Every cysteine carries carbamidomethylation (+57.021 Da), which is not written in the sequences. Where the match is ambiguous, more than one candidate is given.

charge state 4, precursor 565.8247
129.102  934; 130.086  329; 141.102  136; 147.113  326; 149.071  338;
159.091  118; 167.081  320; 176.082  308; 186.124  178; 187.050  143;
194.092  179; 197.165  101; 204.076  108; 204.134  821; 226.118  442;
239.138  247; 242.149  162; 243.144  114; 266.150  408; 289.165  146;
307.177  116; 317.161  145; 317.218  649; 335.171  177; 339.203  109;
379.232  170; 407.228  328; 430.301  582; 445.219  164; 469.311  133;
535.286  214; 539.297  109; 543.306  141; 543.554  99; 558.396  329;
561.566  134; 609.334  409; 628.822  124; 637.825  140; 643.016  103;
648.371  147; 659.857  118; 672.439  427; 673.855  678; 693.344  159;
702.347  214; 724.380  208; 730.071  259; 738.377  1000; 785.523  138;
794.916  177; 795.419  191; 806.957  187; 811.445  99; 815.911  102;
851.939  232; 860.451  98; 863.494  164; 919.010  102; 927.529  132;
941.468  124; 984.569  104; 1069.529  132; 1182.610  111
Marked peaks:
y1-H2O	129.102
y2	204.134
y3	317.218
y4	430.301
y6	672.439
y1-NH3	130.086
y5	558.396
y1	147.113
y14++	806.957
y2-H2O	186.124
y15++	863.494
int. LQ	242.149
y7	785.523
precursor-NH3++++	561.566
int. LNKL	469.311
y16++	927.529
int. NK	243.144
y16-NH3++	919.010
Likeliest peptide: RHLQLAIRNDEELNKLLGK [99%]
Mods: none
Elemental formula: C98H170N32O29
Measured neutral mass: 2259.270 Da
Residues whose order the peaks leave open: R1-L3, A6-E12

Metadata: Species sampled: Homo sapiens. The sample: clinical group: histologically normal; time: fetal; material: testis; extract: basic reversed-phase peptide fractionation; method: basic reversed-phase fractionation, LTQ Orbitrap Elite; fraction: 23. Fragmentation was done with HCD.